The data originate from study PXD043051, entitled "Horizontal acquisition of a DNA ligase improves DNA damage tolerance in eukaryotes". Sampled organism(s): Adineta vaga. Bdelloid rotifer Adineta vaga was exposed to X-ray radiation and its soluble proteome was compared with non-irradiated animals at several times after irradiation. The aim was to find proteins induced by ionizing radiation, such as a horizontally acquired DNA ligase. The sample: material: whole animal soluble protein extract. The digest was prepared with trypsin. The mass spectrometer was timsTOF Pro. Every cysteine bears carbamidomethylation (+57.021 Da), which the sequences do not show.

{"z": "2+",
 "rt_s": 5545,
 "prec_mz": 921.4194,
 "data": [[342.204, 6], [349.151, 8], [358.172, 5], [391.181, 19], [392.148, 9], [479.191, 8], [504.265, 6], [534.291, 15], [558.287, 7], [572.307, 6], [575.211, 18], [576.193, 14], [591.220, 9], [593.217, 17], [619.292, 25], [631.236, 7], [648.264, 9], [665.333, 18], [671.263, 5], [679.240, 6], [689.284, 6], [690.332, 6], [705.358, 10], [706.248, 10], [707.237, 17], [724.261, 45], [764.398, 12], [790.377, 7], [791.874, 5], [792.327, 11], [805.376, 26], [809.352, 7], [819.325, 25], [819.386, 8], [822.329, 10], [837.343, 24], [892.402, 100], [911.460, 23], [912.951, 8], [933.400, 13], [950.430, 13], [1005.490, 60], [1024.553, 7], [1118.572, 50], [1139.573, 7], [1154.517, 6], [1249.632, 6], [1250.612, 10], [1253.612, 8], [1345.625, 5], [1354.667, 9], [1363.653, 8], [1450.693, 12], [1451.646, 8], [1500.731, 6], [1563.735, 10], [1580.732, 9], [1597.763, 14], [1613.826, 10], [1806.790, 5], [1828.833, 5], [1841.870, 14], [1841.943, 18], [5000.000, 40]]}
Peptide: DEFANM(ox)LISWDIDEK (99%)
Chemical formula: C81H120N18O29S
Backbone bonds with an ion: 10 of 14
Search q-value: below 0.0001
Marked peaks:
y3+: 391.18
y4+: 504.27
y5+: 619.29
y6+: 805.38
y7+: 892.40
y8+: 1005.49
y9+: 1118.57
y11++: 690.33
y12+: 1450.69
y13+: 1597.76
b3+: 392.15
b6+: 724.26
b7+: 837.34
b8+: 950.43
b12+: 1451.65
y13-NH3+: 1580.73
y13-H2O++: 790.38
b6-H2O+: 706.25
b6-NH3+: 707.24
b7-H2O+: 819.33
b8-NH3+: 933.40
a7+: 809.35
Apparently also in the isolation window: LDLFTNDIFVMSVNSK/2 at m/z 921.97, with b3+ 342.20, y5+ 534.29, y6+ 665.33, y7+ 764.40, b7+ 819.39, y9+ 1024.55, y10+ 1139.57, y11+ 1253.61, y12+ 1354.67